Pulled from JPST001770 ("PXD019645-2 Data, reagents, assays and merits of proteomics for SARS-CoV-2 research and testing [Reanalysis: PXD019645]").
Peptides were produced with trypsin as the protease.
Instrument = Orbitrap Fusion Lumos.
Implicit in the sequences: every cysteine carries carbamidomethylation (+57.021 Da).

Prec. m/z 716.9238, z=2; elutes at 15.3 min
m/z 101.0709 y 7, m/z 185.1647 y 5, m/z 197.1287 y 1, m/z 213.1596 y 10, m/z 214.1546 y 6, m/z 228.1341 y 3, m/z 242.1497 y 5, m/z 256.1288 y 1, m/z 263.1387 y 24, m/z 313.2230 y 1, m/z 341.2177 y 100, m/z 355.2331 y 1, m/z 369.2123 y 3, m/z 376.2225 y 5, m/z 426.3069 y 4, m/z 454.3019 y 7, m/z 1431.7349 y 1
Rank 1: QAILATDLALYIK, probability 0.60
Peak labels:
m/z 101.0709: a1